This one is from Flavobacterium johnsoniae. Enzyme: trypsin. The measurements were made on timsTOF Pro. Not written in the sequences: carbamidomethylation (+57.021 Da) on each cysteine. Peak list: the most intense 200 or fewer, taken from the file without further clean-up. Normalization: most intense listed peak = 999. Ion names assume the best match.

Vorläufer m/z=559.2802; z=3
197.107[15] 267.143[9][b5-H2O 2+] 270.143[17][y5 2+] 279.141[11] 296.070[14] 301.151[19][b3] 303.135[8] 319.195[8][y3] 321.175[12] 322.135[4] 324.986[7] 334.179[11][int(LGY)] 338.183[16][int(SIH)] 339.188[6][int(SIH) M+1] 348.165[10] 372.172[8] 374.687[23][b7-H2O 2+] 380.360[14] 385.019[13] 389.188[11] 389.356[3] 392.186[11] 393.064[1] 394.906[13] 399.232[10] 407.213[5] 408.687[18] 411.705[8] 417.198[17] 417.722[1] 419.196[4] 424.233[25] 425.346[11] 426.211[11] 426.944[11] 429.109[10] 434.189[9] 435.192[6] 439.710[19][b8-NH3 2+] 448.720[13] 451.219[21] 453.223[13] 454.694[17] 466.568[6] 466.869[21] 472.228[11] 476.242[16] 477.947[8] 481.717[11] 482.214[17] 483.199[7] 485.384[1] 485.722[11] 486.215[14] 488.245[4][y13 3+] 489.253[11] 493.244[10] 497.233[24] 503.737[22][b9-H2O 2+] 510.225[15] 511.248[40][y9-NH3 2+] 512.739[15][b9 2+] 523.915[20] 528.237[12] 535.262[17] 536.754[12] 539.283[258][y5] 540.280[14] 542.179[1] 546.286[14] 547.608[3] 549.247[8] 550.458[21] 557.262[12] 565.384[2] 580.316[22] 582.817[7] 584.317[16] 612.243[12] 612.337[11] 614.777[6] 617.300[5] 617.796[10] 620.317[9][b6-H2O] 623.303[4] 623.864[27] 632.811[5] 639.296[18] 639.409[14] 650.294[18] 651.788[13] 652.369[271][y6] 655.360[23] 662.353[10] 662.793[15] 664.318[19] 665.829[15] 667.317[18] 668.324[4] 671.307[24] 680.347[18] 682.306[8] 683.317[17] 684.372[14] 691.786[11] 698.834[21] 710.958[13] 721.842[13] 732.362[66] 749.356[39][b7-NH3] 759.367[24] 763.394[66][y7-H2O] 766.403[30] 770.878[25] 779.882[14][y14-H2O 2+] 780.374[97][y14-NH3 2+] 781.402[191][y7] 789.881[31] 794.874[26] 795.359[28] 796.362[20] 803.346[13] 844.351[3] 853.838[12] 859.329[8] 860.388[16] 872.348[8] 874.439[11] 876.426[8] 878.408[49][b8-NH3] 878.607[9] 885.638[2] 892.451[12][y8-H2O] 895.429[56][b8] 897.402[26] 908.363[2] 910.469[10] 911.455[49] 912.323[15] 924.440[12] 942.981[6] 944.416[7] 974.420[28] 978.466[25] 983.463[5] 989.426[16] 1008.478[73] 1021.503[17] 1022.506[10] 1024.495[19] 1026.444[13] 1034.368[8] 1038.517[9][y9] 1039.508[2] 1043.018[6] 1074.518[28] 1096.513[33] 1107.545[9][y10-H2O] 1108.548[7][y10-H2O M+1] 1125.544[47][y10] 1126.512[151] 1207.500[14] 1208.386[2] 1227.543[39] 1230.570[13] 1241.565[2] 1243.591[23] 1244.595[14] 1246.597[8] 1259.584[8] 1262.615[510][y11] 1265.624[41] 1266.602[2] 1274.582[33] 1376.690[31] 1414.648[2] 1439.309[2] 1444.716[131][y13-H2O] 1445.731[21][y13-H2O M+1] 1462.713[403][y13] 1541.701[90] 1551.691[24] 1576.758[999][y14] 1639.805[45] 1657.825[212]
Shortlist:
* VNSIHSQEELGYTAK: 0.99
Modifications: none; Calculated monoisotopic mass: 1674.8213 Da; Error: -1.5 ppm; Explained intensity: 56%; Protein's organism: Flavobacterium johnsoniae; Residues whose order the peaks leave open: Q7-E8, G11-Y12, T13-K15